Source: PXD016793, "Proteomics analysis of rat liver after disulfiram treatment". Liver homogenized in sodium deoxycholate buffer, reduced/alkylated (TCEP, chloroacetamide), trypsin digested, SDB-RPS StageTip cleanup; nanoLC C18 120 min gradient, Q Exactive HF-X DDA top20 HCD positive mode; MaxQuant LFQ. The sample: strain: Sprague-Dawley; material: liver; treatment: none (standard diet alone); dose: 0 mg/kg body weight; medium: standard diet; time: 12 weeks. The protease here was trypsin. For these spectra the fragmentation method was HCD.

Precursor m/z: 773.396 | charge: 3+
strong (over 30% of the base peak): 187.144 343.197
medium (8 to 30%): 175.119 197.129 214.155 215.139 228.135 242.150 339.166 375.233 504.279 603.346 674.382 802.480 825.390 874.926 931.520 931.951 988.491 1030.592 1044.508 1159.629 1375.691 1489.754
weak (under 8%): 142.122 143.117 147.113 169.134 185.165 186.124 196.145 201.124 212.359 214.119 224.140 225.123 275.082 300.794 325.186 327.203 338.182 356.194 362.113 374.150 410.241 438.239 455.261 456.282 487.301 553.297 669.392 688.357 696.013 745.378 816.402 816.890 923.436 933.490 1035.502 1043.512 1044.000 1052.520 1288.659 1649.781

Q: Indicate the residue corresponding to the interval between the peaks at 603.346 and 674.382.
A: The observed gap, 71.036, agrees with the residue mass of alanine (A), 71.037.

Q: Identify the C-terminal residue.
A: Arginine, R.

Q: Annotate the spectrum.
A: y1 at 175.119, int(NV-CO) at 186.124, a2 at 187.144, b2-H2O at 197.129, int(TV) at 201.124, int(NV) at 214.119, int(IQ-CO) at 214.155, b2 at 215.139, int(LN) at 228.135, int(IQ) at 242.150, int(C[+57.0215]N) at 275.082, b3-H2O at 325.186, int(LNV) at 327.203, b3 at 343.197, int(QLN) at 356.194, int(C[+57.0215]NS) at 362.113, int(NVC[+57.0215]) at 374.150, y3 at 375.233, int(QLNV) at 455.261, b4 at 456.282, y4 at 504.279, b5-NH3 at 553.297, y5 at 603.346, b6 at 669.392, y6 at 674.382, y12^2 at 688.357, y13^2 at 745.378, y7 at 802.480, y14^2 at 825.390, y15^2 at 874.926, y16-NH3^2 at 923.436, y8 at 931.520, y16^2 at 931.951, y17^2 at 988.491, y9 at 1030.592, y18-H2O^2 at 1043.512, y18-NH3^2 at 1044.000, y18-NH3^2 iso1 at 1044.508, y18^2 at 1052.520, y10 at 1159.629, y13 at 1489.754, y14 at 1649.781

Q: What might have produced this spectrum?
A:
1. TIQLNVC[+57.0215]NSEEVEKAVETVR (0.99)

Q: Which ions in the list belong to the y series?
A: y1, y3, y4, y5, y6, y7, y8, y9, y10, y12, y13, y14, y15, y16, y17 and y18.

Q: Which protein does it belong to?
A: D-beta-hydroxybutyrate dehydrogenase, mitochondrial (Bdh1, P29147), residues 109 to 128.